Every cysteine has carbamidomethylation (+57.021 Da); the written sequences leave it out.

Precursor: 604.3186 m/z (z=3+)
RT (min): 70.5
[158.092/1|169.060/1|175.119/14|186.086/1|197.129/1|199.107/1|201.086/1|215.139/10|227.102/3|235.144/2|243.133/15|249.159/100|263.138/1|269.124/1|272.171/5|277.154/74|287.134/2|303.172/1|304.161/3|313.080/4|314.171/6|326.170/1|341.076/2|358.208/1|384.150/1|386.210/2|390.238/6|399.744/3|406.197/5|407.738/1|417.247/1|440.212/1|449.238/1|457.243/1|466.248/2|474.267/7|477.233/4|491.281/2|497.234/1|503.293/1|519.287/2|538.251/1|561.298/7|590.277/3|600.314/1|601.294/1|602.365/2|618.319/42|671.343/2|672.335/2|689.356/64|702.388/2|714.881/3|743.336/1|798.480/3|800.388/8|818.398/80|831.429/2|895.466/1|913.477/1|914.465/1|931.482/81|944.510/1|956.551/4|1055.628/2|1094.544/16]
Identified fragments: a2 (158.092), b2-NH3 (169.060), y1 (175.119), b2 (186.086), y2-NH3 (287.134), y2 (304.161), y7^2 (399.744), y4 (503.293), y5 (602.365), y7 (798.480), y9 (956.551), y10 (1055.628)
Proposed sequence: ANPEVNMVSAPVVAKER - good
PTMs: none; Explained intensity: 6%; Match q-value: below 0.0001; Protein: D-3-phosphoglycerate dehydrogenase (serA, Q5LN57); Position in protein: 380-396
Likely interfering peptide: IYIEAGSGIER (2+, m/z 604.32): b2 (277.154), b3 (390.238), y3 (417.247), y4 (474.267), y5 (561.298), y6 (618.319), y7 (689.356), y8 (818.398), y9 (931.482), y10 (1094.544)

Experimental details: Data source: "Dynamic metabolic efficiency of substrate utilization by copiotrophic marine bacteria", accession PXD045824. Organisms in this study: Alteromonas macleodii and Ruegeria pomeroyi DSS-3. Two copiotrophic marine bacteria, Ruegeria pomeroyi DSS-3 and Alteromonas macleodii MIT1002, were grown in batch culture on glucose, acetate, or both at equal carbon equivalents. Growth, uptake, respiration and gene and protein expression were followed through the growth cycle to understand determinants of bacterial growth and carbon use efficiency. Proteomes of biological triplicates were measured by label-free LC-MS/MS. Peptides were generated by digestion with trypsin. MS/MS acquired on Orbitrap Fusion.